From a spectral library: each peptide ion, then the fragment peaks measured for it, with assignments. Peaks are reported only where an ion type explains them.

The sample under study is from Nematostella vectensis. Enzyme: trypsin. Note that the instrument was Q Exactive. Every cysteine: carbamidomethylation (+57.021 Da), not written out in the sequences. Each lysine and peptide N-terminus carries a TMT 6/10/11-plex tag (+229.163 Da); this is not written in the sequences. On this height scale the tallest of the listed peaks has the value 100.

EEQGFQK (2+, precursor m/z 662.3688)
102.055  2 (imm E)
120.081  3 (imm F)
230.169  100 (tag ion)
331.217  15 (a1)
359.211  32 (b1)
376.274  32 (y1)
460.259  10 (a2)
487.306  4 (y2-NH3)
488.254  27 (b2)
504.333  18 (y2)
588.318  8 (a3)
616.313  18 (b3)
651.402  9 (y3)
673.333  14 (b4)
708.422  26 (y4)
792.407  11 (a5)
819.454  7 (y5-NH3)
820.401  18 (b5)
836.480  17 (y5)
947.515  4 (y6-H2O)
965.523  21 (y6)
Match confidence: 0.99

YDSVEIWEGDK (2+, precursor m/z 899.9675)
136.075  3 (imm Y)
230.170  100 (tag ion)
365.238  6 (a1)
376.275  53 (y1)
393.232  10 (b1)
491.302  5 (y2)
508.260  31 (b2)
548.323  19 (y3)
567.297  3 (a3)
595.292  13 (b3)
666.363  8 (a4)
677.365  11 (y4)
694.359  10 (b4)
795.405  4 (a5)
823.402  34 (b5)
863.445  14 (y5)
936.486  16 (b6)
976.522  5 (y6)
1105.572  5 (y7)
1122.558  3 (b7)
1251.596  3 (b8)
1291.667  5 (y9)
1423.650  3 (b10)
Match confidence: 0.99

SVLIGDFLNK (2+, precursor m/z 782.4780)
120.081  8 (imm F)
230.169  100 (tag ion)
289.207  6 (a1)
317.201  41 (b1)
376.275  23 (y1)
388.276  12 (a2)
416.269  43 (b2)
490.317  27 (y2)
501.358  9 (a3)
529.353  72 (b3)
603.401  9 (y3)
642.435  27 (b4)
699.457  8 (b5)
750.467  33 (y4)
773.957  6 (prec-NH3++)
814.484  43 (b6)
865.492  8 (y5)
922.517  36 (y6)
961.552  16 (b7)
1035.601  22 (y7)
1074.633  8 (b8)
1148.685  22 (y8)
Match confidence: 0.99

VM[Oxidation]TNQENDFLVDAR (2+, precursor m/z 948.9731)
112.087  2 (imm R-NH3)
120.080  6 (imm F)
158.092  6 (y1-NH3)
175.118  18 (y1)
229.128  6 (y2-NH3)
230.169  44 (tag ion)
246.155  100 (y2)
301.242  45 (a1)
329.237  20 (b1)
344.155  3 (y3-NH3)
361.181  5 (y3)
412.274  5 (b2-CH4SO)
460.249  2 (y4)
476.273  3 (b2)
513.321  3 (b3-CH4SO)
627.363  4 (b4-CH4SO)
720.401  14 (y6)
755.419  3 (b5-CH4SO)
884.463  5 (b6-CH4SO)
916.965  5 (prec-CH4SO++)
1113.532  10 (b8-CH4SO)
1177.531  3 (b8)
1320.614  4 (y11)
1421.656  2 (y12)
1504.697  3 (y13-CH4SO)
1587.785  3 (b12-CH4SO)
Match confidence: 0.99

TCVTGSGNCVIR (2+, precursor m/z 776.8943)
133.043  11 (imm C(cam))
158.092  8 (y1-NH3)
175.118  59 (y1)
230.169  100 (tag ion)
271.175  8 (y2-NH3)
303.221  8 (a1)
331.216  16 (b1)
491.247  15 (b2)
562.318  8 (a3)
590.314  11 (b3)
691.362  11 (b4)
862.415  15 (y8)
963.465  21 (y9)
1006.479  11 (b8)
1062.532  8 (y10)
1166.508  14 (b9)
1222.562  21 (y11)
1265.575  7 (b10)
Match confidence: 0.99

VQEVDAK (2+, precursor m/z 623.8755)
230.170  100 (tag ion)
301.243  21 (a1)
329.238  24 (b1)
376.275  41 (y1)
447.312  50 (y2)
457.296  14 (b2)
558.344  7 (a3)
562.339  15 (y3)
586.339  16 (b3)
661.407  11 (y4)
685.406  8 (b4)
790.447  9 (y5)
800.432  38 (b5)
871.469  5 (b6)
900.496  4 (y6-H2O)
918.502  15 (y6)
Match confidence: 0.99